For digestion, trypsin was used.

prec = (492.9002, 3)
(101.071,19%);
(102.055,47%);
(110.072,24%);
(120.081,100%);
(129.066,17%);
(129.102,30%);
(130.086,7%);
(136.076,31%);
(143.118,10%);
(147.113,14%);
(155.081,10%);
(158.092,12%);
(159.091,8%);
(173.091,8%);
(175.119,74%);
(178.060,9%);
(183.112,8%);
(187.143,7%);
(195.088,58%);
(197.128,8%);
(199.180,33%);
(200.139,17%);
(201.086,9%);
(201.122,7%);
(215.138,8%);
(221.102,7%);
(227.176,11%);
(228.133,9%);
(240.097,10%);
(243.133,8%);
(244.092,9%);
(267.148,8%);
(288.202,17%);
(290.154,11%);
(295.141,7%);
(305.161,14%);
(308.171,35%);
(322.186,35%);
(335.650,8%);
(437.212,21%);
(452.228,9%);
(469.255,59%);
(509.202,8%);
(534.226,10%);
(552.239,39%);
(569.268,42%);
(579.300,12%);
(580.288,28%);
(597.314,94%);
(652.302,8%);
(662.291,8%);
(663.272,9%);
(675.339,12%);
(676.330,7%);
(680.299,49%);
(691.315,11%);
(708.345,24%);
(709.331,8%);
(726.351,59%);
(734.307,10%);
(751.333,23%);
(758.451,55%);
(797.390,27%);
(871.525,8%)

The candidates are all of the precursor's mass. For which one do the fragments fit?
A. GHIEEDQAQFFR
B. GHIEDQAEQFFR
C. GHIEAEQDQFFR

It's B: GHIEDQAEQFFR. Looking at matched b and y ions, we get 7 for A, 12 for B and 7 for C.

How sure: almost certain
Explained peaks: 101.07 [Q immonium]; 102.06 [E immonium]; 110.07 [H immonium]; 120.08 [F immonium]; 158.09 [y1-NH3]; 173.09 [int. AE-CO]; 175.12 [y1]; 195.09 [b2]; 201.09 [int. AE]; 215.14 [int. IE-CO]; 243.13 [int. IE]; 244.09 [int. DQ]; 267.15 [int. FF-CO]; 295.14 [int. FF]; 305.16 [y2-NH3]; 308.17 [b3]; 322.19 [y2]; 437.21 [b4]; 452.23 [y3-NH3]; 469.26 [y3]; 534.23 [b5-H2O]; 552.24 [b5]; 579.30 [y4-H2O]; 580.29 [y4-NH3]; 597.31 [y4]; 652.30 [a6]; 662.29 [b6-H2O]; 663.27 [b6-NH3]; 680.30 [b6]; 708.35 [y5-H2O]; 709.33 [y5-NH3]; 726.35 [y5]; 734.31 [b7-NH3]; 751.33 [b7]; 797.39 [y6]